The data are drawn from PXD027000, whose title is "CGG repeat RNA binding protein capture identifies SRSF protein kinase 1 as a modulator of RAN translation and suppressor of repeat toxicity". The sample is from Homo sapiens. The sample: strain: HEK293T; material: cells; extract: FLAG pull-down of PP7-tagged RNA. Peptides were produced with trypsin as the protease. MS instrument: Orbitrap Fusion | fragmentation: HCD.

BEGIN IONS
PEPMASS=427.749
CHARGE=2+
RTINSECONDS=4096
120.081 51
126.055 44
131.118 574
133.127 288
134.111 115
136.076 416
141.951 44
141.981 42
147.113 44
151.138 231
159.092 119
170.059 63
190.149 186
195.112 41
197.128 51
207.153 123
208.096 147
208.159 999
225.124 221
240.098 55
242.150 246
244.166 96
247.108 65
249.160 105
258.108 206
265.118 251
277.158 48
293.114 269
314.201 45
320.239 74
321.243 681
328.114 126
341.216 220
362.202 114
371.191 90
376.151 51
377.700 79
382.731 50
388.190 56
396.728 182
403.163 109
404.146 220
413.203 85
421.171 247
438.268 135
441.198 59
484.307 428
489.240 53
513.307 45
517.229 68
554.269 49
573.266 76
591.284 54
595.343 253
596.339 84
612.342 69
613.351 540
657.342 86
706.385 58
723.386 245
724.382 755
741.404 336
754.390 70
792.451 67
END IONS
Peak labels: 133.127 is y1-H2O; 134.111 is y1-NH3; 136.076 is immonium Y; 151.138 is y1; 190.149 is y2-H2O; 208.159 is y2; 225.124 is b2-NH3; 240.098 is int QE-H2O; 242.150 is b2; 258.108 is int QE; 265.118 is int EY-CO; 293.114 is int EY; 321.243 is y3; 362.202 is y6-H2O²⁺; 371.191 is b3; 403.163 is int QEY-H2O; 421.171 is int QEY; 484.307 is y4; 517.229 is b4-NH3; 595.343 is y5-H2O; 613.351 is y5; 724.382 is y6-NH3; 741.404 is y6
Possible peptides:
#1 LQEYLGK(+4), probability 99%
PTMs: a SILAC label on K7
Elemental formula: C39H59[2H]4N9O12
Monoisotopic mass: 853.4847 Da
Share of listed intensity explained: 64%
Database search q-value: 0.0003
Protein match: La-related protein 1 (LARP1, Q6PKG0)
Neutral mass: 853.483 Da
Order not fixed by the main ion series: none